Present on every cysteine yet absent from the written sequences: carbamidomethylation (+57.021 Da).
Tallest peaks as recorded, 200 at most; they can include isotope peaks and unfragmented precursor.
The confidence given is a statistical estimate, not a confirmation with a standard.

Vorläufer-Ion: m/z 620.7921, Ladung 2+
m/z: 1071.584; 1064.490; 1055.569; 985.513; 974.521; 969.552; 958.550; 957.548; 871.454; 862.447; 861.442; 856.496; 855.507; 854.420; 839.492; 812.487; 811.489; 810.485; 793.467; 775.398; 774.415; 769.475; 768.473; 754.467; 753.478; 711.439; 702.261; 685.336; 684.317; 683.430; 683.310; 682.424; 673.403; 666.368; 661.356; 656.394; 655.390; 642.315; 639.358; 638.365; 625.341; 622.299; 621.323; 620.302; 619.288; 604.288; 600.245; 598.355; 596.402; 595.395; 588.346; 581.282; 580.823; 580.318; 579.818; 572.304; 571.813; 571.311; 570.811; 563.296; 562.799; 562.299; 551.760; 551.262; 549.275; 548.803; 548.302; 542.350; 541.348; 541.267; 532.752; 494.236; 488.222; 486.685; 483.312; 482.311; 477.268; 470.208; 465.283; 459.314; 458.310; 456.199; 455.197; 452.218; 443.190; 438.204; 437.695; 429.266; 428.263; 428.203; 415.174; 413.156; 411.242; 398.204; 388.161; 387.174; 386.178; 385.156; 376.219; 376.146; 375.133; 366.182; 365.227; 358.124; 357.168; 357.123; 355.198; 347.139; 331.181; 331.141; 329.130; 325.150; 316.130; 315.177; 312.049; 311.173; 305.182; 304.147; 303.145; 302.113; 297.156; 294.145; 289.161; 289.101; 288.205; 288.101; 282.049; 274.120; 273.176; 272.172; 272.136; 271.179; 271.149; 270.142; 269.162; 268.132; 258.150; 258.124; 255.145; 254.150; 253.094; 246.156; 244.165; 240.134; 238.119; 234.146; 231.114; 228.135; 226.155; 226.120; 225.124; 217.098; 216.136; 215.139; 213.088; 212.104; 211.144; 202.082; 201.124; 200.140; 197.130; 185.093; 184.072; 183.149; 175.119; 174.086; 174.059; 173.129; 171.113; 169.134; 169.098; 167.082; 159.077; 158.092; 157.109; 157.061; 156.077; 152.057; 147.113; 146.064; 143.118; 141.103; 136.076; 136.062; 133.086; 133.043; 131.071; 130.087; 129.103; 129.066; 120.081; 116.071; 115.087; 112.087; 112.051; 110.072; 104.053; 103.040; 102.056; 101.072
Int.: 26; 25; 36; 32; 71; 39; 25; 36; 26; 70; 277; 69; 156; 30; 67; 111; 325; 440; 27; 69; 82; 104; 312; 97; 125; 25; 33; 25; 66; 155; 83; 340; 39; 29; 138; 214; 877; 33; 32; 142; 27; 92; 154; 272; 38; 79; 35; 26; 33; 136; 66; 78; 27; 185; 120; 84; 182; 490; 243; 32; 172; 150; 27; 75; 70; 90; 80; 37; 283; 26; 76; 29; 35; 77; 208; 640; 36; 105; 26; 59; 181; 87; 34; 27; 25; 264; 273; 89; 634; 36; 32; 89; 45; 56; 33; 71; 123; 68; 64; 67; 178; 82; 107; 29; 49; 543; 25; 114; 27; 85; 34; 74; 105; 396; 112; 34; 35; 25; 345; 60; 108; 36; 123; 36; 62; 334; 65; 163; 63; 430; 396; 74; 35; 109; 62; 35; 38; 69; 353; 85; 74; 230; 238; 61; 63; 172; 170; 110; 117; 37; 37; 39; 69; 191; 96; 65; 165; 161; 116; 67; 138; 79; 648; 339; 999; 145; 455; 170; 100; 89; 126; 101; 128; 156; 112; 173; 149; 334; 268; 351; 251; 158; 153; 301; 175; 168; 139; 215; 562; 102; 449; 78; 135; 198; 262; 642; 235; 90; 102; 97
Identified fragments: 104.05 is M immonium, 112.09 is R-NH3 immonium, 146.06 is a1, 157.11 is y1-H2O, 158.09 is y1-NH3, 174.06 is b1, 175.12 is y1, 246.16 is y2, 271.18 is y5-H3PO4++, 288.10 is b2, 315.18 is y3-H3PO4, 347.14 is a3, 357.12 is b3-H2O, 358.12 is b3-H2O isotope, 375.13 is b3, 413.16 is y3, 428.26 is y4-H3PO4, 429.27 is y4-H3PO4 isotope, 470.21 is b4-H2O, 488.22 is b4, 541.35 is y5-H3PO4, 542.35 is y5-H3PO4 isotope, 655.39 is y6-H3PO4, 656.39 is y6-H3PO4 isotope, 768.47 is y7-H3PO4, 769.48 is y7-H3PO4 isotope, 855.51 is y8-H3PO4, 969.55 is y9-H3PO4
Peptide call: [+42.0106]-MNSLNIIS[+79.9663]AR
How sure: high, 99%
Not ruled out: none close
Mods: acetylation on the N-terminus and phosphorylation on S8
Theoretical neutral mass: 1239.5683 Da
Error: +1.1 ppm
Intensity explained: 26%
Cleavages seen: 7 of 9
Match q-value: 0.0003
From protein: NIF domain-containing protein (NCU08948, V5IMU7)
Location: 1-10
Species: Neurospora crassa

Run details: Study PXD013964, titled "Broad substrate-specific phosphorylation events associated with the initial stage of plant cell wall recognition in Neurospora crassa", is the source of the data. The sample was taken from Neurospora crassa. Sample conditions: strain: FGSC 2489; genotype: wild type; medium: Vogel's salts, pre-grown on 2% sucrose; treatment: glucomannodextrins; dose: 2 mM; time: 2 minute; extract: IMAC phosphopeptide enrichment. The digestion used trypsin. For these measurements the instrument was Q Exactive.